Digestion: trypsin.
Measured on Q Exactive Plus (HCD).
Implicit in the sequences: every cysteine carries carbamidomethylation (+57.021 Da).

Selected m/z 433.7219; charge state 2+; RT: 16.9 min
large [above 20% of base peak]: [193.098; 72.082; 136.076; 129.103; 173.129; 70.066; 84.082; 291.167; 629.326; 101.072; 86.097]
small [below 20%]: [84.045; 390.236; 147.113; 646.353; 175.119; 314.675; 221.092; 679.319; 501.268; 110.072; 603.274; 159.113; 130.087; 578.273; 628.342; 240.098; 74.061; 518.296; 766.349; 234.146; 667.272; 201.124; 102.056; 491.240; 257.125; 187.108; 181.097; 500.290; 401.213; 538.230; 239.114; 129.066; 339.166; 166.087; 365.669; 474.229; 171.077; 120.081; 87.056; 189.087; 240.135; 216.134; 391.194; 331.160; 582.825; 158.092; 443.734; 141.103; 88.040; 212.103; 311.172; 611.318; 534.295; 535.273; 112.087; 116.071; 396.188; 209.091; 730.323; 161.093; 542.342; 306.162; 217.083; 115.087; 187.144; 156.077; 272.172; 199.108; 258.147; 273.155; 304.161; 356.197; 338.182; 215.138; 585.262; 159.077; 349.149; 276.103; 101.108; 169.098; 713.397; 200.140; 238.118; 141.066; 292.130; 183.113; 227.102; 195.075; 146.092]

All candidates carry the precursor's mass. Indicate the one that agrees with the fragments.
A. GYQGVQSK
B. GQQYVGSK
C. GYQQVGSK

C - GYQQVGSK.

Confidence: secure, 99%
Annotated peaks:
147.11 y1
234.15 y2
291.17 y3
390.24 y4
518.30 y5
646.35 y6
221.09 b2
349.15 b3
129.10 y1-H2O
130.09 y1-NH3
216.13 y2-H2O
273.16 y3-H2O
187.11 y4-NH3++
501.27 y5-NH3
628.34 y6-H2O
629.33 y6-NH3
314.68 y6-H2O++
193.10 a2
257.13 internal QQ
292.13 internal YQ
356.20 internal QQV
72.08 imm. V
84.05 imm. Q-NH3
84.08 imm. K-NH3
101.07 imm. Q
101.11 imm. K
136.08 imm. Y